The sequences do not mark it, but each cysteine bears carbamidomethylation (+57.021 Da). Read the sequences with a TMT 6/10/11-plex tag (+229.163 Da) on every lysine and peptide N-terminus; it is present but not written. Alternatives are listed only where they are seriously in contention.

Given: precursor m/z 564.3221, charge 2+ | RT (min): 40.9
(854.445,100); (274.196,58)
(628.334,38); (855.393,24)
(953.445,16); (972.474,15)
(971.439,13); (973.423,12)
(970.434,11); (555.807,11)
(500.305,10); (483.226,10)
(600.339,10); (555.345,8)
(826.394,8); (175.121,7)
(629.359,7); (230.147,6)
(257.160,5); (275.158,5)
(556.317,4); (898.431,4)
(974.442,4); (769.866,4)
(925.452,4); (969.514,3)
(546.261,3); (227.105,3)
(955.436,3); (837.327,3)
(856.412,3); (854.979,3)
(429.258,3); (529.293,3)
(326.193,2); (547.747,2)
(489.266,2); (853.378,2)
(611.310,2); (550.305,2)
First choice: NQVGPEVR
Probability correct: 0.90
Next best: none in contention
Chemical formula: C45[13C]4H83N14[15N]O15; Matched intensity: 44%; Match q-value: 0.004; Protein: GON-4-like protein (GON4L, Q3T8J9); Residues: 1997-2004; Species: Homo sapiens; Order not shown by the fragments: N1-E6
Peak labels: y1 at 175.121, y2 at 274.196, b6 at 854.445, y2-NH3 at 257.160, precursor-NH3++ at 555.807, internal PE at 227.105, precursor-NH3++ 13C at 556.317

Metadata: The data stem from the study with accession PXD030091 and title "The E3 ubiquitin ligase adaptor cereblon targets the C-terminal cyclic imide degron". The study's record names Homo sapiens and Bos taurus. The digesting enzyme was trypsin. Instrument: Orbitrap Fusion Lumos, CID.